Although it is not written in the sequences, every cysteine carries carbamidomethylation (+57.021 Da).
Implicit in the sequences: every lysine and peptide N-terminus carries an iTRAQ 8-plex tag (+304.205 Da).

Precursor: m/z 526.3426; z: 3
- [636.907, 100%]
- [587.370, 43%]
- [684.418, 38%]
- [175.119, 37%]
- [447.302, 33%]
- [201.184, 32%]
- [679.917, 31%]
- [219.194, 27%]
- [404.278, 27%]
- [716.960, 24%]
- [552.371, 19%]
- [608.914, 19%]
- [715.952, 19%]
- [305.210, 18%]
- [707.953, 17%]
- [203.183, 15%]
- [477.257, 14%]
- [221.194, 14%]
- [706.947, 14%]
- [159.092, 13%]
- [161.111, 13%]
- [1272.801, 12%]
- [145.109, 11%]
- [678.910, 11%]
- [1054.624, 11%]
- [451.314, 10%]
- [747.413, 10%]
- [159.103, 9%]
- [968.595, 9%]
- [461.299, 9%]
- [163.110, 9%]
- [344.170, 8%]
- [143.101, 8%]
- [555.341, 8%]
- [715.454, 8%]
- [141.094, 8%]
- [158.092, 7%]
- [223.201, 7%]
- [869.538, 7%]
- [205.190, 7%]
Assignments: 175.12 = y1+ | 587.37 = y4+ | 684.42 = y5+ | 404.28 = b1+ | 461.30 = b2+ | 447.30 = b3++ | 552.37 = b5++ | 608.91 = b6++ | 158.09 = y1-NH3+ | 344.17 = y2-NH3+ | 159.09 = immonium W | 305.21 = tag ion
Proposed sequence: VGKPLLWR (near certain, 99%)
Theoretical neutral mass: 1576.0074 Da
Error: -0.9 ppm
Explained intensity: 37%
Neutral mass: 1576.006 Da
Stretches of unproven order: none

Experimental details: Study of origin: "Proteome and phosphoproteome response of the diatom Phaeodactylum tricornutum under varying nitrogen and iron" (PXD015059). organism=Phaeodactylum tricornutum. The sample: material: cells. Digestion: trypsin. MS instrument: LTQ Orbitrap Velos.